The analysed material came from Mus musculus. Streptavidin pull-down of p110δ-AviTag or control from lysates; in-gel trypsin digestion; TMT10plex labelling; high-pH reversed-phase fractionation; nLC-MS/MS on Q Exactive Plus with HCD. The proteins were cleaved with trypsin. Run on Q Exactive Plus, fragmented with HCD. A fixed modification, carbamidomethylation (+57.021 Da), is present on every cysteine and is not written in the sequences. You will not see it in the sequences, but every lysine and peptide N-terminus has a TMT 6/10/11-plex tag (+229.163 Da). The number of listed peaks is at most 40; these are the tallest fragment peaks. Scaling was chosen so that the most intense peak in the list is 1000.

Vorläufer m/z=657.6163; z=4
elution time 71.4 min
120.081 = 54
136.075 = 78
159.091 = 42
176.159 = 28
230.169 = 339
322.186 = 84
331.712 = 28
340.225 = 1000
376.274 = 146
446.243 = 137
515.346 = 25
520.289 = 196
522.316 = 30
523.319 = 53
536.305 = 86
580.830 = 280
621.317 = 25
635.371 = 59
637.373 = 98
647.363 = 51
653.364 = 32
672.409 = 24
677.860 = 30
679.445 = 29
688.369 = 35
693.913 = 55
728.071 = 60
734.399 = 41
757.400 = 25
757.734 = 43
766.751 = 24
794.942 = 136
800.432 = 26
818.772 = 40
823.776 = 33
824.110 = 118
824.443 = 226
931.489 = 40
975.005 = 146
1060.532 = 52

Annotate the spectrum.
120.081 (imm(F)), 230.169 (whole tag), 331.712 (y3-NH3++), 340.225 (y3++), 376.274 (y1), 446.243 (b2), 515.346 (y2-NH3), 520.289 (y7++), 523.319 (b5++), 580.830 (b6++), 621.317 (y9++), 637.373 (b7++), 647.363 (y13+++), 653.364 (precursor-NH3++++), 677.860 (y10++), 679.445 (y3), 688.369 (b4), 693.913 (b8++), 728.071 (y15+++), 734.399 (y11++), 794.942 (b10++), 975.005 (b14++)

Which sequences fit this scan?
TDLEKDIISDTSGDFRK, near certain, 99%